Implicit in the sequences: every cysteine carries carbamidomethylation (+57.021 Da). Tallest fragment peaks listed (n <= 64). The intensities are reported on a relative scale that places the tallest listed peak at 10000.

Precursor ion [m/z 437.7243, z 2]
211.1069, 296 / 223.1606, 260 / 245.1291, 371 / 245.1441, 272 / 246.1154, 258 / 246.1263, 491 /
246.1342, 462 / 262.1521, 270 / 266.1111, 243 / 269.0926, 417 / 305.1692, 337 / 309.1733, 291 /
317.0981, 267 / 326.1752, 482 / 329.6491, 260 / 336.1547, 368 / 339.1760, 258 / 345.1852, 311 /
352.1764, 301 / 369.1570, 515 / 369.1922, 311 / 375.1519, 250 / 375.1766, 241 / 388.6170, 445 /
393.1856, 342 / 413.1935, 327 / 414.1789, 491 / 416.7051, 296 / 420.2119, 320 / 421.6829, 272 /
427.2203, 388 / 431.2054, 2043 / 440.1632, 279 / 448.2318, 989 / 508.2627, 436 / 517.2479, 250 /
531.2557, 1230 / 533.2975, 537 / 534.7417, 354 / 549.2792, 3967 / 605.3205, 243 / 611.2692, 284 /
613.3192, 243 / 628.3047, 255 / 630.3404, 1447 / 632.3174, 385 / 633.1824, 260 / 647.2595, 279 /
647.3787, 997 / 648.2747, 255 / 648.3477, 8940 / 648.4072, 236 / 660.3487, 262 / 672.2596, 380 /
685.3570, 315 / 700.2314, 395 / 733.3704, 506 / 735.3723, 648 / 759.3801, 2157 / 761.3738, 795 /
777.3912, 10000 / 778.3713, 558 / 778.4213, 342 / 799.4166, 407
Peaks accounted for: {"262.1521": "y2", "448.2318": "y3", "549.2792": "y4", "648.3477": "y5", "777.3912": "y6", "326.1752": "b3", "427.2203": "b4", "431.2054": "y3-NH3", "630.3404": "y5-H2O", "759.3801": "y6-H2O"}
Putative peptide: PEVTWSR [99%]
PTMs: none | Elemental formula: C39H59N11O12 | Calculated mass: 873.4345 Da | Mass error: -0.5 ppm | Intensity explained: 60% | Bond coverage: 5 of 6 | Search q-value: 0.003 | Specificity: one end was not made by the enzyme

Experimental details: Peptides were produced with trypsin as the protease. Acquired on timsTOF Pro.